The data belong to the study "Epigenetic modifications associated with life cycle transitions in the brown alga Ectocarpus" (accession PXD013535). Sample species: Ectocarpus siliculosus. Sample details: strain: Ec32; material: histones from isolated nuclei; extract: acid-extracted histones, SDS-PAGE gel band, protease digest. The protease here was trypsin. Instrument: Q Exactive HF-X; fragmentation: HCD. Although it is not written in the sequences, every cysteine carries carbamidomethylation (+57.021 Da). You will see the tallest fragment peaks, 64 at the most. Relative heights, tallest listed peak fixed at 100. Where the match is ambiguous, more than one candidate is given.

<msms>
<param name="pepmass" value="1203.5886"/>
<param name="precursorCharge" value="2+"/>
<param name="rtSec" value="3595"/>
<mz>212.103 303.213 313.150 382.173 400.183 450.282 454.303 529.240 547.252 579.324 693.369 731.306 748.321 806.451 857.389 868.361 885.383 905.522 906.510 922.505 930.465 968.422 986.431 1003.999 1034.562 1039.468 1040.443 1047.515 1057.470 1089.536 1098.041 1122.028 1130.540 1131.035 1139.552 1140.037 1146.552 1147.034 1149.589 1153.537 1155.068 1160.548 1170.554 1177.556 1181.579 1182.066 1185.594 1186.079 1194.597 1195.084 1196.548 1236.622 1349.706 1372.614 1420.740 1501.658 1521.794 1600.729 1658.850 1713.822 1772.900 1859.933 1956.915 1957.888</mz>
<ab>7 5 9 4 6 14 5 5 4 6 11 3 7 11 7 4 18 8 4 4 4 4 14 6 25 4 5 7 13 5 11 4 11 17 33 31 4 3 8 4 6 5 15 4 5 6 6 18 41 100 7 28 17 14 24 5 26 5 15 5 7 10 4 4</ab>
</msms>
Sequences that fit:
#1 PNTSFSNHTALSDEVLNEFRK, probability 0.99
Molecular formula: C104H160N30O36
Theoretical neutral mass: 2405.1612 Da
Mass error: +0.6 ppm
Bond coverage: 20 of 20
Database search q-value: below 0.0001
Source protein: Glutamine synthetase (Esi_0188_0004, D7FPA6)
Protein positions: 2-22
Species: Ectocarpus siliculosus
Measured neutral mass: 2405.163 Da
Matched peaks: 303.213 = y2 | 450.282 = y3 | 579.324 = y4 | 693.369 = y5 | 806.451 = y6 | 905.522 = y7 | 1034.562 = y8 | 1149.589 = y9 | 1236.622 = y10 | 1349.706 = y11 | 1420.740 = y12 | 1521.794 = y13 | 1658.850 = y14 | 1772.900 = y15 | 1859.933 = y16 | 930.465 = y16²⁺ | 1003.999 = y17²⁺ | 1047.515 = y18²⁺ | 1098.041 = y19²⁺ | 1155.068 = y20²⁺ | 212.103 = b2 | 313.150 = b3 | 400.183 = b4 | 547.252 = b5 | 748.321 = b7 | 885.383 = b8 | 986.431 = b9 | 1057.470 = b10 | 529.240 = b10²⁺ | 1170.554 = b11 | 1372.614 = b13 | 1501.658 = b14 | 1600.729 = b15 | 1713.822 = b16 | 1130.540 = b20²⁺ | 1089.536 = y19-NH3²⁺ | 1146.552 = y20-NH3²⁺ | 382.173 = b4-H2O | 731.306 = b7-NH3 | 868.361 = b8-NH3 | 968.422 = b9-H2O | 1039.468 = b10-H2O | 1040.443 = b10-NH3 | 1153.537 = b11-NH3 | 1122.028 = b20-NH3²⁺ | 857.389 = a8 | 1195.084 = precursor-NH3²⁺ | 1131.035 = b20²⁺ M+1